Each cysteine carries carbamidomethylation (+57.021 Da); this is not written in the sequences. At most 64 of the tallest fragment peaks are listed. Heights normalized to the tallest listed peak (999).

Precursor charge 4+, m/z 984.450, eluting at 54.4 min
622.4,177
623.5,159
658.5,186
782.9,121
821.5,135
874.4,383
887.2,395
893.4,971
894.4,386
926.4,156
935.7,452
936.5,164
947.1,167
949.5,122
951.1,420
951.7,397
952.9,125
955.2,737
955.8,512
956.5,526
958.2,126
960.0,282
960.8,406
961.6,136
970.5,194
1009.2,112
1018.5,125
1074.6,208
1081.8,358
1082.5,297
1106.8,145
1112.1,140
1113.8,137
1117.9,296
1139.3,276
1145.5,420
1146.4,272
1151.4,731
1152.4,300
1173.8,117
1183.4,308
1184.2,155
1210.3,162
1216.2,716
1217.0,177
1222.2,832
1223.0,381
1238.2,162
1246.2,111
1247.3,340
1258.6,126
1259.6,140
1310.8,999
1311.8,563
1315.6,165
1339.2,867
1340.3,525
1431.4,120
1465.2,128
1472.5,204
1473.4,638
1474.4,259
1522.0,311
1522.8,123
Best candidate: AQINHNIAMQNGRVDGSNLEGGSQQGPST(+79.97)PPNTPDPR [favoured, 70%]; or AQINHNIAMQNGRVDGSNLEGGSQQGPS(+79.97)TPPNTPDPR [outside chance, 15%]; or AQINHNIAMQNGRVDGSNLEGGSQQGPSTPPNT(+79.97)PDPR [outside chance, 5%]
The doubt is over which residue is modified.
Source protein: Myozenin-2 (Myoz2, Q9JJW5) | Measured neutral mass: 3933.771 Da
What each peak is under the best match: 658.5 (y12^2+), 874.4 (b25^3+), 893.4 (y8), 894.4 (y8 13C), 951.7 (y18^2+), 960.0 (parent-98^4+), 960.8 (b18^2+), 1074.6 (y9), 1082.5 (b20^2+), 1139.3 (b22^2+), 1151.4 (b33^3+), 1173.8 (b23-18^2+), 1258.6 (y11), 1310.8 (b25^2+), 1315.6 (y12), 1339.2 (b26^2+), 1431.4 (b28^2+), 1522.0 (b29^2+)

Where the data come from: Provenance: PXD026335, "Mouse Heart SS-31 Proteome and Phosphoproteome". Species sampled: Mus musculus. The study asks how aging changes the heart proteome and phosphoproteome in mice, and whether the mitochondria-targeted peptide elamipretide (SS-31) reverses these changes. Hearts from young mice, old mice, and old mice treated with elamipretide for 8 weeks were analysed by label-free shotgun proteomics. Experimental condition: material: heart; extract: phosphopeptide enrichment (Fe-IMAC); method: LTQ Orbitrap Velos, CID ion trap MS/MS. Proteolysis was carried out with trypsin. Fragment ions were generated by CID. Fragment m/z values are accurate only to about 0.5.